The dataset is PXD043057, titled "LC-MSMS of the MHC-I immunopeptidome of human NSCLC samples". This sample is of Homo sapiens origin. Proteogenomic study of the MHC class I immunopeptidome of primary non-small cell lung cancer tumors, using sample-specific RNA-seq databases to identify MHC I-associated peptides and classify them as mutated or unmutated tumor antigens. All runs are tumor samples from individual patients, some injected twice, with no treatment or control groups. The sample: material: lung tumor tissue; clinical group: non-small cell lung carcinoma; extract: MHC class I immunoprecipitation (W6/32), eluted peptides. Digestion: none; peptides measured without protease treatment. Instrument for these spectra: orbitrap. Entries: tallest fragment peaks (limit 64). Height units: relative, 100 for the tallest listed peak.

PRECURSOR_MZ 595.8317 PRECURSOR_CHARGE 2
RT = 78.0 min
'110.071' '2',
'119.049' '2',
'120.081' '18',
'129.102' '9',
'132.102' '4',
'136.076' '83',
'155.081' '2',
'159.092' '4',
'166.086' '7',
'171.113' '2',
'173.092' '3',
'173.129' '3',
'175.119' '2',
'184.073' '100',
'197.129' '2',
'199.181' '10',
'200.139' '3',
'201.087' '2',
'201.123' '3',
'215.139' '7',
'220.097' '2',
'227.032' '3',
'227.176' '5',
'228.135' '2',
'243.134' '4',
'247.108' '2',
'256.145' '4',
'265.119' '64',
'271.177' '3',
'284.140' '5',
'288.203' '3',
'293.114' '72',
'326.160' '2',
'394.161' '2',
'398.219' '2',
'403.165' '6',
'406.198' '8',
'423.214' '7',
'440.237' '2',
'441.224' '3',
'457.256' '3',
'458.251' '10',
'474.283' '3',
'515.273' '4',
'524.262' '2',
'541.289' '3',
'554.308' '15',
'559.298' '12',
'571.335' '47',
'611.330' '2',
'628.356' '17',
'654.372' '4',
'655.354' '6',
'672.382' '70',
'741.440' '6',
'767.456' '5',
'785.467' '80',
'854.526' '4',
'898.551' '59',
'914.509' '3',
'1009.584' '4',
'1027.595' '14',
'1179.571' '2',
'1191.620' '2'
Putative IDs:
- YEIITPWRL - 0.99
PTMs: none
Molecular formula: C58H87N13O14
Precursor mass error: -0.6 ppm
Share of listed intensity explained: 70%
Backbone bonds with an ion: 8 of 8
Source protein: Disintegrin and metalloproteinase domain-containing protein 9 (ADAM9, Q13443)
Location: 43-51
Species: Homo sapiens
Precursor neutral mass: 1189.649 Da
Matched peaks: 136.076 = Imm-Y, 785.467 = y6, 293.114 = b2, 672.382 = y5, 265.119 = a2, 898.551 = y7, 571.335 = y4, 554.308 = y4-NH3, 1027.595 = y8, 199.181 = int. II-CO, 406.198 = b3, 215.139 = int. IT, 655.354 = y5-NH3, 284.140 = int. PW, 227.176 = int. II, 767.456 = y6-H2O, 654.372 = y5-H2O, 1009.584 = y8-H2O, 159.092 = Imm-W, 132.102 = y1, 243.134 = int. EI, 256.145 = int. PW-CO, 271.177 = y2-NH3, 457.256 = y3-NH3, 541.289 = int. TPWR, 288.203 = y2, 474.283 = y3, 440.237 = int. PWR, 197.129 = int. IT-H2O